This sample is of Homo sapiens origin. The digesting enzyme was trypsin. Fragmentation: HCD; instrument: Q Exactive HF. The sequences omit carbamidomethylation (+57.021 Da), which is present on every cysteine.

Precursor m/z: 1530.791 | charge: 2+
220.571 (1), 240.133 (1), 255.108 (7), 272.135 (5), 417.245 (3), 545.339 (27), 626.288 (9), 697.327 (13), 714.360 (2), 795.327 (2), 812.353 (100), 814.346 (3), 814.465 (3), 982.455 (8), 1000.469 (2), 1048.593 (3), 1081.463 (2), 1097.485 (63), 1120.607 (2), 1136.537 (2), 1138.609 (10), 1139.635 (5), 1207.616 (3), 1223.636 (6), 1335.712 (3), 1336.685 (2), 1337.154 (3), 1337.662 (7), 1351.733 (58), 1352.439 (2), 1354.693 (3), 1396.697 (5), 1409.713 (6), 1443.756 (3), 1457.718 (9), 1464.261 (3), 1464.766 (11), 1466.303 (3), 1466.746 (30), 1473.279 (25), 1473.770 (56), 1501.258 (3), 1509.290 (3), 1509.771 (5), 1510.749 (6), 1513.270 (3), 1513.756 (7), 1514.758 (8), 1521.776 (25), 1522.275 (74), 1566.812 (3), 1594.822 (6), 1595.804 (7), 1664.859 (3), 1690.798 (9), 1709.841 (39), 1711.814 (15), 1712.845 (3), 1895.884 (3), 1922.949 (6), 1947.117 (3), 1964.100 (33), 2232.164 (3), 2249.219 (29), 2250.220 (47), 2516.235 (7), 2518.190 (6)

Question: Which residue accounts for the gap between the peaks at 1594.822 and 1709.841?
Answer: The gap is 115.019, which matches aspartate (D), residue mass 115.027.

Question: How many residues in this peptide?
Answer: 28 residues.

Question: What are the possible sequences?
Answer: DRPQEADGIDSVIVVDNVPQVGPDRLEK
Estimated probability: 99%
Next best: none in contention

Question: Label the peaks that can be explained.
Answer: [(255.108, "b2-NH3"), (272.135, "b2"), (545.339, "y4"), (626.288, "b5"), (697.327, "b6"), (795.327, "b7-NH3"), (812.353, "b7"), (982.455, "b9"), (1097.485, "b10"), (1120.607, "y10-H2O"), (1138.609, "y10"), (1336.685, "b25(2+)"), (1337.662, "y25-H2O(2+)"), (1351.733, "y12"), (1396.697, "b13"), (1457.718, "b27(2+)"), (1464.261, "y27-H2O(2+)"), (1464.766, "y27-NH3(2+)"), (1466.746, "y13"), (1473.279, "y27(2+)"), (1473.770, "y27(2+)+i"), (1521.776, "precursor-H2O(2+)"), (1522.275, "precursor-NH3(2+)"), (1566.812, "a15"), (1594.822, "b15"), (1709.841, "b16"), (1922.949, "b18"), (1964.100, "y18"), (2232.164, "y21-NH3"), (2249.219, "y21"), (2250.220, "y21+i"), (2516.235, "b24")]

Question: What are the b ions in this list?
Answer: b2, b5, b6, b7, b9, b10, b13, b15, b16, b18, b24, b25 and b27.

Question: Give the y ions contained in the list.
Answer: y4, y10, y12, y13, y18, y21 and y27.

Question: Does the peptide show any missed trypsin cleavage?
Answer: After R25; 1 in total.

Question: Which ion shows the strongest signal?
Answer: m/z: 812.353 | Ion: b7 | Description: the first 7 residues (DRPQEAD), charge 1+